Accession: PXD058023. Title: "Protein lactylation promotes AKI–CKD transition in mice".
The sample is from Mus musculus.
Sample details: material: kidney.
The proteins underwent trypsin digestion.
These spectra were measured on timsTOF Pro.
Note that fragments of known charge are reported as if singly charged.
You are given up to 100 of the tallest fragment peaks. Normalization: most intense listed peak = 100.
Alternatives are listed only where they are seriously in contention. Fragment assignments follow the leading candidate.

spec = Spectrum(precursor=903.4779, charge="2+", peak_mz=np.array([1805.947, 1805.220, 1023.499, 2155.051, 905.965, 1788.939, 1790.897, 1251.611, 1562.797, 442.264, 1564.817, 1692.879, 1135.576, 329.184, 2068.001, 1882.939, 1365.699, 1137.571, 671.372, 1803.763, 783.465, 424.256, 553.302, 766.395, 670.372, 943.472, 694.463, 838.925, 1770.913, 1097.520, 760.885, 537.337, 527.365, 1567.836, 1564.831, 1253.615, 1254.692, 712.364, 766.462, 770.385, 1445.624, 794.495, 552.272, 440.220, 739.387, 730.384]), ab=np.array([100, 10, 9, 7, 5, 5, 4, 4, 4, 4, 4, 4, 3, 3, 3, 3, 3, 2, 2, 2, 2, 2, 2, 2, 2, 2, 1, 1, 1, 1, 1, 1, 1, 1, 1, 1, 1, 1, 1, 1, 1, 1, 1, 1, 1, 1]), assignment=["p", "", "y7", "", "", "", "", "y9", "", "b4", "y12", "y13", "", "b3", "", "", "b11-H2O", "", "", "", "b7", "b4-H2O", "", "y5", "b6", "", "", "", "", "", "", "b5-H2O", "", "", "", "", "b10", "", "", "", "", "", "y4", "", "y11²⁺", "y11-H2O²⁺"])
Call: IQSLLDIQEK(+86.04)EFEK (90%)
Modifications: hydroxyisobutyrylation on K10
Chemical formula: C81H132N18O28
Precursor error: -2.5 ppm
Intensity explained: 66%
Backbone bonds with an ion: 9 of 13
From protein: Ubiquitin carboxyl-terminal hydrolase 7 (Usp7, Q6A4J8)
Residues: 1025-1038
Measured neutral mass: 1804.941 Da
Stretches of unproven order: Q8-E9, E11-K14